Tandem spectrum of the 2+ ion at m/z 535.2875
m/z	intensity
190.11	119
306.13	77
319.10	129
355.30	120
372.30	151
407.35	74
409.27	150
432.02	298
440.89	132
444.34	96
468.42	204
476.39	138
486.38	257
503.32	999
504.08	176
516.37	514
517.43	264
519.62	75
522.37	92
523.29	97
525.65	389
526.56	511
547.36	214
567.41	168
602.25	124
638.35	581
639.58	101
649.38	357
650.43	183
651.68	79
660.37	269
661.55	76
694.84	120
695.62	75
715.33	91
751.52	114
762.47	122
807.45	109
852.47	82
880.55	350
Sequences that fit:
- (+42.01)-M(+15.99)EIAVLHAK (high)
PTMs: acetylation on the N-terminus and oxidation on M1
Formula: C47H80N12O14S
Mass error: -3.1 ppm
Bonds covered: 7 of 8
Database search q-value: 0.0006
Protein's organism: Magallana gigas
Precursor neutral mass: 1068.560 Da
Peaks accounted for: y3 at 355.30, y4 at 468.42, y5 at 567.41, y6 at 638.35, y7 at 751.52, y8 at 880.55, y8++ at 440.89, b1 at 190.11, b2 at 319.10, b4 at 503.32, b5 at 602.25, b6 at 715.33, b7 at 852.47, b3 or y8-H2O++ at 432.02, parent-H2O++ at 526.56

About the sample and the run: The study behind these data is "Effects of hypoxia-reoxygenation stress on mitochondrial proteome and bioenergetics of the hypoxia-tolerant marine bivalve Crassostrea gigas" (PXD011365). Organism of origin: Magallana gigas. Conditions of this sample: material: gill mitochondria. Proteins were subjected to digestion with trypsin. The technique used to fragment the peptides was CID. Fragment m/z values are accurate only to about 0.5.